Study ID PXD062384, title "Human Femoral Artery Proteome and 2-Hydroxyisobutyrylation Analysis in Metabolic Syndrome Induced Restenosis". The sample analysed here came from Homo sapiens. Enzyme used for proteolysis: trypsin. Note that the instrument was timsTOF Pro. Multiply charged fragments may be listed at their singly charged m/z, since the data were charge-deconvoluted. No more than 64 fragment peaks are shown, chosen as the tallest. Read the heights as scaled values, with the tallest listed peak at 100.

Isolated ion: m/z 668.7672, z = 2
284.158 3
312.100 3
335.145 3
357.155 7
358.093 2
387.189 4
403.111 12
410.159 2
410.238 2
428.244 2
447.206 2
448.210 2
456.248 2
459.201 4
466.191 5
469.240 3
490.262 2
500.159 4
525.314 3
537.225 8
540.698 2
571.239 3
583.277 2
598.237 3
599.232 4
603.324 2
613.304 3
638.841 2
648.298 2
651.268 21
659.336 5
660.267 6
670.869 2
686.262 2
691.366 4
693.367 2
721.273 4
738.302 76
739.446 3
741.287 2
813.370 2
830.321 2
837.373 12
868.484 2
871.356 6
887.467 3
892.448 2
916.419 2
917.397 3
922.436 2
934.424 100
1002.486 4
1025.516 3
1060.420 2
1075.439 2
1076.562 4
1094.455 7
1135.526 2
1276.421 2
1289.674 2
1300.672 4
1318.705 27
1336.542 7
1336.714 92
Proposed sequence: C[+39.9949]VC[+57.0215]PVSNAMC[+57.0215]R
Estimated confidence: 0.75
Fragment matches:
284.158 3 PVS internal
312.100 3 ?
335.145 3 y2
357.155 7 ?
358.093 2 ?
387.189 4 ?
403.111 12 b3
410.159 2 ?
410.238 2 ?
428.244 2 ?
447.206 2 ?
448.210 2 ?
456.248 2 ?
459.201 4 y8-NH3 2+
466.191 5 y3
469.240 3 PVSNA internal
490.262 2 ?
500.159 4 b4
525.314 3 ?
537.225 8 y4
540.698 2 ?
571.239 3 a5
583.277 2 ?
598.237 3 ?
599.232 4 b5
603.324 2 ?
613.304 3 ?
638.841 2 ?
648.298 2 ?
651.268 21 y5
659.336 5 ?
660.267 6 ?
670.869 2 ?
686.262 2 b6
691.366 4 ?
693.367 2 ?
721.273 4 y6-NH3
738.302 76 y6
739.446 3 ?
741.287 2 ?
813.370 2 ?
830.321 2 ?
837.373 12 y7
868.484 2 ?
871.356 6 ?
887.467 3 ?
892.448 2 ?
916.419 2 y8-H2O
917.397 3 y8-NH3
922.436 2 ?
934.424 100 y8
1002.486 4 ?
1025.516 3 ?
1060.420 2 ?
1075.439 2 ?
1076.562 4 ?
1094.455 7 y9
1135.526 2 ?
1276.421 2 ?
1289.674 2 ?
1300.672 4 ?
1318.705 27 ?
1336.542 7 ?
1336.714 92 ?